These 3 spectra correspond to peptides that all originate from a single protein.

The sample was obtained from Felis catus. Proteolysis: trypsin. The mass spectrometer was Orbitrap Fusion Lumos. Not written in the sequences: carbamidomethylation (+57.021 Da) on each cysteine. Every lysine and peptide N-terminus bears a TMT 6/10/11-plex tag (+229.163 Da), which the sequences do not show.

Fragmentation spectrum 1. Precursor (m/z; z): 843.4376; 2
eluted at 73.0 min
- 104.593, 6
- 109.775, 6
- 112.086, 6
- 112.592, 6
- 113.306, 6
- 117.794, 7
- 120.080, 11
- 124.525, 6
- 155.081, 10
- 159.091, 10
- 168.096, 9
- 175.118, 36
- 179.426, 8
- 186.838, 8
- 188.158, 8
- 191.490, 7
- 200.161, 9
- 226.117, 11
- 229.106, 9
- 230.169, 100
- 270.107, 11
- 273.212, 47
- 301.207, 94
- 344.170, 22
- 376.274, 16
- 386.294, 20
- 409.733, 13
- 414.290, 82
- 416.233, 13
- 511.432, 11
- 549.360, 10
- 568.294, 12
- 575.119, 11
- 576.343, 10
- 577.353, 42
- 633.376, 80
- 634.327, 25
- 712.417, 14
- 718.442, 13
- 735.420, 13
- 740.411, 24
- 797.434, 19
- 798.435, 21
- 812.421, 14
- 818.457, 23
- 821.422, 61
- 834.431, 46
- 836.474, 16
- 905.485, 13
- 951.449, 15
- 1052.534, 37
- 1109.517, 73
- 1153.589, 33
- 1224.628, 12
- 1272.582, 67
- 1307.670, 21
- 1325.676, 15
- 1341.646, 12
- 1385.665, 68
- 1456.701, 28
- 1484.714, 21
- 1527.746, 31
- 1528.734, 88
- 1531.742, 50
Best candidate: ALYGTTSETATWR (confidence 99%)
Peak assignments: imm. R-NH3 (112.086), imm. W (159.091), y1 (175.118), cleaved tag (230.169), a1 (273.212), b1 (301.207), y2-NH3 (344.170), a2 (386.294), b2 (414.290), a3 (549.360), b3 (577.353), y5 (634.327), b5 (735.420), b6-H2O (818.457), prec-H2O 2+ (834.431), b6 (836.474), b7-H2O (905.485), y8 (951.449), b8 (1052.534), y10 (1109.517), b9 (1153.589), b10 (1224.628), y11 (1272.582), b11-H2O (1307.670), b11 (1325.676), y12 (1385.665)

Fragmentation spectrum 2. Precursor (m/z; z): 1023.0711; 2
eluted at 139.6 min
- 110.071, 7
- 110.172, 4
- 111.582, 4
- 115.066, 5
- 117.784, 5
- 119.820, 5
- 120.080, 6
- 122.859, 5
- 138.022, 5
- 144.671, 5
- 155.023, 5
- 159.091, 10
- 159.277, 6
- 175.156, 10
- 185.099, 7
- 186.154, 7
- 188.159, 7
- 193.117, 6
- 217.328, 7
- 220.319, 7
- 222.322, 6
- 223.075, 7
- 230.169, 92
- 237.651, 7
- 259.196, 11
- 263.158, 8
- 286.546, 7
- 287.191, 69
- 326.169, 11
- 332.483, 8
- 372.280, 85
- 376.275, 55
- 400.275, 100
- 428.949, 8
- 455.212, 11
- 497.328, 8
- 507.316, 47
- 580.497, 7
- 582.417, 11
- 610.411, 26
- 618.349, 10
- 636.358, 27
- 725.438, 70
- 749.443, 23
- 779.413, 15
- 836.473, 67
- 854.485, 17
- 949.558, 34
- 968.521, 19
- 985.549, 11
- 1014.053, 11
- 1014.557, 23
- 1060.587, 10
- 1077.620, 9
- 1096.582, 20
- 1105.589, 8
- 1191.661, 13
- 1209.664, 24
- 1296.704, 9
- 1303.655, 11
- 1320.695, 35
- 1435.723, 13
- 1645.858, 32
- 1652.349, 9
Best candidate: GLPIDENQLSLEMK (confidence 99%)
Peak assignments: cleaved tag (230.169), a1 (259.196), b1 (287.191), int. PID (326.169), a2 (372.280), y1 (376.275), b2 (400.275), int. PIDE (455.212), b3 (497.328), y2 (507.316), a4 (582.417), b4 (610.411), y3-H2O (618.349), y3 (636.358), b5 (725.438), y4 (749.443), y5 (836.473), b6 (854.485), y6 (949.558), b7 (968.521), prec-NH3 2+ (1014.557), y7-NH3 (1060.587), y7 (1077.620), b8 (1096.582), y8 (1191.661), b9 (1209.664), b10 (1296.704), y9 (1320.695), y10 (1435.723), y12 (1645.858)

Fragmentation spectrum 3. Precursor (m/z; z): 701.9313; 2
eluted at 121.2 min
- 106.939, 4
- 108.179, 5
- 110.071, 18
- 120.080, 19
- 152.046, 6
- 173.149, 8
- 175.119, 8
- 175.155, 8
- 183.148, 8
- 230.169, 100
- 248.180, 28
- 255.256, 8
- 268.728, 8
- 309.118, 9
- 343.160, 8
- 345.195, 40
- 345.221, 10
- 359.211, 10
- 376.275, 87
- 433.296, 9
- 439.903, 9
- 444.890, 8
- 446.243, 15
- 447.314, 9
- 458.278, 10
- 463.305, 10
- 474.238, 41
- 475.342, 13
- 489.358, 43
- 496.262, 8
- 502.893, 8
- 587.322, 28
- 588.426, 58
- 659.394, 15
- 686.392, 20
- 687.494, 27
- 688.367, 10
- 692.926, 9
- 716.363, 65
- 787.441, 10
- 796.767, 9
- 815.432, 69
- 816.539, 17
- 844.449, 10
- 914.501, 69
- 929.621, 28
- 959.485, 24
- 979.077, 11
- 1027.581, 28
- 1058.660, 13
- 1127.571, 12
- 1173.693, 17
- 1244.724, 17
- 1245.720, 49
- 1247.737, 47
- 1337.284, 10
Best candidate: DELEVVLK (confidence 99%)
Peak assignments: cleaved tag (230.169), b1 (345.195), y1 (376.275), a2 (446.243), b2 (474.238), y2 (489.358), b3 (587.322), y3 (588.426), y4 (687.494), a4 (688.367), prec-H2O 2+ (692.926), b4 (716.363), a5 (787.441), b5 (815.432), y5 (816.539), b6 (914.501), y6 (929.621), b7 (1027.581), y7 (1058.660)

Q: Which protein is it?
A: Neprilysin (MME, A0ABI7WS94).

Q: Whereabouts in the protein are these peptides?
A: DELEVVLK (111-118), GLPIDENQLSLEMK (260-273), ALYGTTSETATWR (396-408).

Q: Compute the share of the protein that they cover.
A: Sequence coverage: 35/749 residues, 5%.